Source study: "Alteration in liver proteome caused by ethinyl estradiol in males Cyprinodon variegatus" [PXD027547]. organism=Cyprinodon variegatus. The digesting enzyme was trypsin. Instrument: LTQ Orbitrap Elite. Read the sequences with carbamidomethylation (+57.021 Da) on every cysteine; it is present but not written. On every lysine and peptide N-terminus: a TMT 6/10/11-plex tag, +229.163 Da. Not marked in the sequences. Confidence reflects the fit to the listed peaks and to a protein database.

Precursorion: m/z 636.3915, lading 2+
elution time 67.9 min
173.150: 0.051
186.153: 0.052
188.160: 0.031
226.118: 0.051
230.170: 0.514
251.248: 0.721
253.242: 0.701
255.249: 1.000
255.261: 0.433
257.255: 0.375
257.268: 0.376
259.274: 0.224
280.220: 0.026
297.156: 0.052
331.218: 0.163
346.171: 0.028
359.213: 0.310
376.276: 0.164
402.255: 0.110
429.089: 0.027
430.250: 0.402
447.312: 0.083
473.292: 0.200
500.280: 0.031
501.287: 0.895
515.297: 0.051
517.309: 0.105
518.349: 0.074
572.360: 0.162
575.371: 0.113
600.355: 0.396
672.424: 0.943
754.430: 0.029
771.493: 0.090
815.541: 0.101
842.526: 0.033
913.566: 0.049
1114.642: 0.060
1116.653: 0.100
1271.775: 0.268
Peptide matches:
* EAAVPGAAK, probability 0.99
Formula: C51[13C]8H100N12[15N]2O16; Calculated monoisotopic mass: 1270.7651 Da; Precursor mass error: +2.6 ppm; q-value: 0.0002; Order taken from the database: none
Interpreted peaks: 376.276 (y1), 447.312 (y2), 518.349 (y3), 575.371 (y4), 672.424 (y5), 771.493 (y6), 842.526 (y7), 913.566 (y8), 359.213 (b1), 430.250 (b2), 501.287 (b3), 600.355 (b4), 754.430 (b6), 331.218 (a1), 402.255 (a2), 473.292 (a3), 572.360 (a4), 1271.775 (p), 226.118 (int PGA), 297.156 (int PGAA), 230.170 (intact tag)